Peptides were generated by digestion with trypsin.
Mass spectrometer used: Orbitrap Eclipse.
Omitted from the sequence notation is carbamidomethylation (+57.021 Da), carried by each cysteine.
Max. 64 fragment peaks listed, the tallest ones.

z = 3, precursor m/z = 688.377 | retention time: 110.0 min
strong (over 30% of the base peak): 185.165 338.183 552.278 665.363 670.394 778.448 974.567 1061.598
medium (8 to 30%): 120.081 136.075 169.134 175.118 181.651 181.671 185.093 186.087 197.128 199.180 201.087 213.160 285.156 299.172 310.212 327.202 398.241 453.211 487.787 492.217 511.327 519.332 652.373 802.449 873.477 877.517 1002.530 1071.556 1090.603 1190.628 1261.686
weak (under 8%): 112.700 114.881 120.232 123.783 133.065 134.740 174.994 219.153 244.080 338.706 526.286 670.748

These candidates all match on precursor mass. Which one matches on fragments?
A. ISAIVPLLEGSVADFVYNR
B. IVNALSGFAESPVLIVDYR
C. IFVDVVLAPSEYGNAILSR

Candidate B.

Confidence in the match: 99%
Annotation: 120.081 is imm(F) | 136.075 is imm(Y) | 169.134 is int(PV-28) | 175.118 is y(1) | 185.093 is int(SP) | 185.165 is a(2) | 186.087 is int(NA) | 197.128 is int(PV) | 201.087 is int(AE) | 213.160 is b(2) | 285.156 is int(VNA) | 299.172 is int(NAL) | 310.212 is int(PVL) | 327.202 is b(3) | 338.183 is y(2) | 398.241 is b(4) | 453.211 is y(3) | 487.787 is y(8)^2 | 511.327 is b(5) | 552.278 is y(4) | 665.363 is y(5) | 778.448 is y(6) | 802.449 is b(8) | 873.477 is b(9) | 877.517 is y(7) | 974.567 is y(8) | 1002.530 is b(10) | 1061.598 is y(9) | 1071.556 is b(11)-18 | 1190.628 is y(10) | 1261.686 is y(11)